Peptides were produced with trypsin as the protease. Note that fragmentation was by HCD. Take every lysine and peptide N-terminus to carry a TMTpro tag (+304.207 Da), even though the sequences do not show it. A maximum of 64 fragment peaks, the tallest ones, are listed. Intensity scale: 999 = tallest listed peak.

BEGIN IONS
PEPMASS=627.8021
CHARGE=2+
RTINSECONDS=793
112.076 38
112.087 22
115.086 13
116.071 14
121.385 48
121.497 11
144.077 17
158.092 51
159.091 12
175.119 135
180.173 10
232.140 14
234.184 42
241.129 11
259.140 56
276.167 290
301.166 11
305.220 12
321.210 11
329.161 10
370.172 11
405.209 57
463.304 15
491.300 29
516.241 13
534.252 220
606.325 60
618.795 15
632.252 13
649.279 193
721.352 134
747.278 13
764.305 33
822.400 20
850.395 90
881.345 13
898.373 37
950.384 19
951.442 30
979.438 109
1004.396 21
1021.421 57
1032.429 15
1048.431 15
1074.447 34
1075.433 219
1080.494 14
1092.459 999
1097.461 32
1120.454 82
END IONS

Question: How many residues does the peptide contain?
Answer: Its length is 7 residues.

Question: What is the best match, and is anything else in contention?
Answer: WDDEETR (99%)

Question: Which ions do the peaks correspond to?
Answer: y(1) 175.119 | y(2) 276.167 | y(3) 405.209 | y(4) 534.252 | y(5) 649.279 | y(6) 764.305 | b(1) 491.300 | b(2) 606.325 | b(3) 721.352 | b(4) 850.395 | b(5) 979.438 | b(6) 1080.494 | y(1)-NH3 158.092 | y(2)-NH3 259.140 | y(4)-H2O 516.241 | y(5)-NH3 632.252 | y(6)-NH3 747.278 | a(1) 463.304 | a(4) 822.400 | a(5) 951.442 | parent-H2O++ 618.795 | immonium R-NH3 112.087 | immonium W 159.091

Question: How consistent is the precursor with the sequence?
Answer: Theoretical m/z = 627.7997, thus error = +3.8 ppm.

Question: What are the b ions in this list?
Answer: b1, b2, b3, b4, b5 and b6.

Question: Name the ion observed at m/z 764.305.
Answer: The ion at m/z 764.305 is y(6), corresponding to the last 6 residues (DDEETR), charge 1+.